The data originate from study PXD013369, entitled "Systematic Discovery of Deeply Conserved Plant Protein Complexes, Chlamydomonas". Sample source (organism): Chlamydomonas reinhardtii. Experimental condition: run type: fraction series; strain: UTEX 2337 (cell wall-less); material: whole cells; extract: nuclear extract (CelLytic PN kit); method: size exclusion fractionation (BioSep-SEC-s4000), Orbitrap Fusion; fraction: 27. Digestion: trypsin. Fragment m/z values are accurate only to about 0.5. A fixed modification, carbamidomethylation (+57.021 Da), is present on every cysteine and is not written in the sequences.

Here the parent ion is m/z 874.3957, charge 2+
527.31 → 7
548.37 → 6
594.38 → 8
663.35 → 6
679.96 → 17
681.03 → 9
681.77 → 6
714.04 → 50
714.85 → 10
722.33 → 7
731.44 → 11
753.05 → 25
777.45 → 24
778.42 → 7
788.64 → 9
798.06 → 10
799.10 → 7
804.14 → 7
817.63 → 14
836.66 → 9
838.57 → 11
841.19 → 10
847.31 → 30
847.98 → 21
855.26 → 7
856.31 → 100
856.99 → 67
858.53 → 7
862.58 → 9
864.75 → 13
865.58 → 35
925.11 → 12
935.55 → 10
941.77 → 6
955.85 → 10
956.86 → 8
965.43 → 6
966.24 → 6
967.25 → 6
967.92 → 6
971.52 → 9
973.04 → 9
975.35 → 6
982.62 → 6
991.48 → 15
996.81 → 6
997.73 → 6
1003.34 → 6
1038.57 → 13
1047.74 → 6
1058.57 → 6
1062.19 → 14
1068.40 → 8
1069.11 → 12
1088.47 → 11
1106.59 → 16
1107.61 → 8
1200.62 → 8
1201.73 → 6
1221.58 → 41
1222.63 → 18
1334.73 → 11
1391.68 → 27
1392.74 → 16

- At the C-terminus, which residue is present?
  Arginine (R).

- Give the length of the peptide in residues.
  Residue count: 16.

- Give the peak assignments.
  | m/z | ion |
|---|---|
| 548.37 | y4 |
| 663.35 | y5 +D |
| 777.45 | y6 +N |
| 991.48 | y8 +DV |
| 1106.59 | y9 +D |
| 1221.58 | y10 +D |
| 1334.73 | y11 +L |
| 1391.68 | y12 +G |
| 753.05 | y13 2+ +L |
| 788.64 | y14 2+ +A |
| 527.31 | b6 |
| 971.52 | b10 |
| 1200.62 | b12 +ND |
| 858.53 | y7-H2O |
| 865.58 | prec-H2O 2+ |
| 778.42 | y6 isotope |
| 1107.61 | y9 isotope |
| 1201.73 | b12 isotope |
| 1222.63 | y10 isotope |
| 1392.74 | y12 isotope |

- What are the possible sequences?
  GDALGLDDDVNDEMIR
Chance of being right: 99%
Close rivals: -

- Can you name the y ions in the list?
  y4, y5, y6, y8, y9, y10, y11, y12, y13 and y14.